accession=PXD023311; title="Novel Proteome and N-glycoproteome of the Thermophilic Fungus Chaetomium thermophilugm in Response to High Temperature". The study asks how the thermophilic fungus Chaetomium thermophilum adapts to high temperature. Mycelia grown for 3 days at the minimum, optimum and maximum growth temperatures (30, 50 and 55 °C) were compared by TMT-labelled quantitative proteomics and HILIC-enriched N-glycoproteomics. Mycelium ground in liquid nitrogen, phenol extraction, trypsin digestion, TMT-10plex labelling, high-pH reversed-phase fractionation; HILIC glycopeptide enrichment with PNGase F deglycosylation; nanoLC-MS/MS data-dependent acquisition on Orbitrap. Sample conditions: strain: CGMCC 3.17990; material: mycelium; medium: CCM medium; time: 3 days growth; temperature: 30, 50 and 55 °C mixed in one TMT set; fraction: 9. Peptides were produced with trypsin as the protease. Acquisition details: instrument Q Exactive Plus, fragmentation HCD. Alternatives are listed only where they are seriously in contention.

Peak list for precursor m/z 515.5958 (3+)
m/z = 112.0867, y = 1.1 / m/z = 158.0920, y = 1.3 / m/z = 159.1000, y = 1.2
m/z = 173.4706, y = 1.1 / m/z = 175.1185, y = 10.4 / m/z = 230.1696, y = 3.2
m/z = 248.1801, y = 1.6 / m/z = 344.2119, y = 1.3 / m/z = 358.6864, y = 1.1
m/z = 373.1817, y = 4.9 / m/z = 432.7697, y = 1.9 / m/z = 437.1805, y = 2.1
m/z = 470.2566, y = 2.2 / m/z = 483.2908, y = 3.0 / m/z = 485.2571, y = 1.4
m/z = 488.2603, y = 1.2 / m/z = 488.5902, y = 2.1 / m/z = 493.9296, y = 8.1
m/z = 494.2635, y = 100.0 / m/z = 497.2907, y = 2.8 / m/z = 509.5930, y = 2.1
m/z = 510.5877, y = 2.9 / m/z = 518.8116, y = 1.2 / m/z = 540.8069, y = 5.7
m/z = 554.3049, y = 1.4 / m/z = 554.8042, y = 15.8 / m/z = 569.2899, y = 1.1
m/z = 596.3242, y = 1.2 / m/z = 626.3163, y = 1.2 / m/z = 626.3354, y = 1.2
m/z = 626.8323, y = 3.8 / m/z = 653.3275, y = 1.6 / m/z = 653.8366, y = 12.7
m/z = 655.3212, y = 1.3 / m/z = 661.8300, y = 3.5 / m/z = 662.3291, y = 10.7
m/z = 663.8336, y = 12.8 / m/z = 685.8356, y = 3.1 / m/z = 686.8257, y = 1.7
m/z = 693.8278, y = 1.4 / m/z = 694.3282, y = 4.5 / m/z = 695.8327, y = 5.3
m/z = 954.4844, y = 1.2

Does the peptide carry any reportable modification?
Yes, it is modified: a TMT 6/10/11-plex tag on the N-terminus, a TMT 6/10/11-plex tag on K3 and oxidation on M6.

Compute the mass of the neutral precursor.
The expression (m/z − 1.00728) × 3 evaluates to 1543.766 Da.

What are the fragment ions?
175.1185 → y1
437.1805 → y3
344.2119 → b1
432.7697 → b3^2
497.2907 → b4^2
554.8042 → b5^2
685.8356 → b7^2
158.0920 → y1-17
373.1817 → y3-64
494.2635 → p-64^3
509.5930 → p-18^3
112.0867 → R-17 immonium
230.1696 → intact tag

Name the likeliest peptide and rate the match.
(+229.16)-NYK(+229.16)EDM(+15.99)DR (confidence 99%)

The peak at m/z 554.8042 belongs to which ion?
That peak, m/z 554.8042, is b5^2: the first 5 residues (NYKED), charge 2+.

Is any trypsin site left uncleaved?
1 skipped, after K3.

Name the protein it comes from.
Proteasome subunit alpha type (CTHT_0069850, G0SHF6, Chaetomium thermophilum), residues 179 to 186.